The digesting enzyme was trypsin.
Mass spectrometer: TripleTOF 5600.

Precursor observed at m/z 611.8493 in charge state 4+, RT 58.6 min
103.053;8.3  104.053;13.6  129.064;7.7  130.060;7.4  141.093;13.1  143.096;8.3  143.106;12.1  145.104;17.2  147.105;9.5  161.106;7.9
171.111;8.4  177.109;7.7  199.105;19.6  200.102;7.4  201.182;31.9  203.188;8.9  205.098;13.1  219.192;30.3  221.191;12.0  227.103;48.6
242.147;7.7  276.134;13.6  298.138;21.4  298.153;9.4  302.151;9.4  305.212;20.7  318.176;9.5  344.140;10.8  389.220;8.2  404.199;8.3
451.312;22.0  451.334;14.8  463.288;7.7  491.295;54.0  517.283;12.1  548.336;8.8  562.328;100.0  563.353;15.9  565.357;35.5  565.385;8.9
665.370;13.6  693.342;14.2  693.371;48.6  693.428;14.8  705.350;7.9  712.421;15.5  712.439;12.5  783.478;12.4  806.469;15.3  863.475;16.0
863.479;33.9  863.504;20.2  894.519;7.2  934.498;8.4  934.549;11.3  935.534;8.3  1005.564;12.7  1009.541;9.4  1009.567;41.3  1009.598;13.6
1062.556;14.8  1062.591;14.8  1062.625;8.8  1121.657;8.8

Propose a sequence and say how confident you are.
[+304.2054]-WAMLGAAGFIIPEAFNK[+304.2054]
How sure: almost certain

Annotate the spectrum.
b(2) (562.328), b(1) (491.295), internal PE (227.103), b(3) (693.371), y(6) (1009.567), y(2) (565.357), y(1) (451.312), internal PEA (298.138), tag ion (305.212), b(5) (863.475), y(3) (712.421), b(4) (806.469), b(8) (1062.556), a(3) (665.370), immonium M (104.053), internal AGF (276.134), internal GF (205.098), b(7) (1005.564), y(4) (783.478), internal MLG (302.151), y(2)-NH3 (548.336), b(6) (934.498), internal AGFI (389.220), internal GA (129.064), a(1) (463.288), internal GAA (200.102)